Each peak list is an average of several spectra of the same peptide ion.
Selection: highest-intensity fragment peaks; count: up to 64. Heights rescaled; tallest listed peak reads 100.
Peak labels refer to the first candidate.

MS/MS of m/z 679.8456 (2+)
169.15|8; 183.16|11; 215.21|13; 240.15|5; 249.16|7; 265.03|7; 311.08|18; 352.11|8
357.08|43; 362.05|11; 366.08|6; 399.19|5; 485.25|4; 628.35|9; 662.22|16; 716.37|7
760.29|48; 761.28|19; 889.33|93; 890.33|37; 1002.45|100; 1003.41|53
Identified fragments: 1002.45 (y8), 889.33 (y7), 1003.41 (y8 iso1), 760.29 (y6), 357.08 (b4), 890.33 (y7 iso1), 761.28 (y6 iso1)
Peptide matches:
* GADILEVTYSYK, highly likely
Modified residues: none
Molecular formula: C62H95N13O21
Calculated monoisotopic mass: 1357.6765 Da
Matched intensity: 75%
Bonds covered: 3 of 11

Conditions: Sample: Zea mays. The fragmentation method was HCD. Fragment masses are of low resolution, good to about 0.5 m/z.